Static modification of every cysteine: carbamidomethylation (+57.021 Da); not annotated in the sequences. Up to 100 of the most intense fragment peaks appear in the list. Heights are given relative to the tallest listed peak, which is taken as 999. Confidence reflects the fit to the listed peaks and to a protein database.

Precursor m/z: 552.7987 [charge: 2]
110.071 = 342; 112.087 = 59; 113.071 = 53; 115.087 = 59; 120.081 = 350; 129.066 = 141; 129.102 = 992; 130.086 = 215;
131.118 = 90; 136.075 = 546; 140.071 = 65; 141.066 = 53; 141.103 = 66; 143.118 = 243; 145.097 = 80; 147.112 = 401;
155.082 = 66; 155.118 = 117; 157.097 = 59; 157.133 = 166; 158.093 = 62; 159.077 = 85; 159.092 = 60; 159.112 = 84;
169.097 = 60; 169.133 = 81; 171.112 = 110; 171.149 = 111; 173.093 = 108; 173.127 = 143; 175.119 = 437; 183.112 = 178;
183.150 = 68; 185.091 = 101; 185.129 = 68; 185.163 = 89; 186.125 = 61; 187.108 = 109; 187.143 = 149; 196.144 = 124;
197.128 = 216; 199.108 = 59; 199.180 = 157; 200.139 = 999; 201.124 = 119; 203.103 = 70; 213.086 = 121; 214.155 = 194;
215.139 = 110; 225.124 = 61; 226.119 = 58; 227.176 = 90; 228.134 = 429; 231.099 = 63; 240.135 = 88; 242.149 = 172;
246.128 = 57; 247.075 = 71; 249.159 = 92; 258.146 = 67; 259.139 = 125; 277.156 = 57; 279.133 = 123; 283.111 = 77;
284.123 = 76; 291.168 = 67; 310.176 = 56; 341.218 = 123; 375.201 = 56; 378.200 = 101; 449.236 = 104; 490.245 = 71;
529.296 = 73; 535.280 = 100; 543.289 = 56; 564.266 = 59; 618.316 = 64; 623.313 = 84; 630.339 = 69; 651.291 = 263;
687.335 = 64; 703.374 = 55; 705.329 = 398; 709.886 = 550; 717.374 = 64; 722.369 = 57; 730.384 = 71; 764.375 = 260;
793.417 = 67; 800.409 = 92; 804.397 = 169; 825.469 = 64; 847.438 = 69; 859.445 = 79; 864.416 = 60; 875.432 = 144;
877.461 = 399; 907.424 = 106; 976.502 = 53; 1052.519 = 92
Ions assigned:
y1: 147.112
y4: 449.236
y5: 564.266
y7: 764.375
y8: 877.461
b2: 228.134
b3: 341.218
y1-H2O: 129.102
y1-NH3: 130.086
y8-H2O: 859.445
a2: 200.139
Matches:
1. QVLTVDTNSK - 0.98
Modifications: none | Elemental formula: C46H81N13O18 | Calculated monoisotopic mass: 1103.5823 Da | Matched intensity: 28% | Bonds covered: 5 of 9 | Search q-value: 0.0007 | Order taken from the database: Q1-V2, T4-V5, T7-S9

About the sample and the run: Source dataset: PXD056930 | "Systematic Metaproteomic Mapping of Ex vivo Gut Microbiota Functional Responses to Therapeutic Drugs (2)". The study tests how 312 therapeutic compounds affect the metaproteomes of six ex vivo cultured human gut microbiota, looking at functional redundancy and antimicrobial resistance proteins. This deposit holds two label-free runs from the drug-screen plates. Sample details: organism: human gut metagenome; material: feces (ex vivo cultured gut microbiota). Proteins were cut into peptides with trypsin. MS instrument: Orbitrap Exploris 480 | fragmentation: HCD.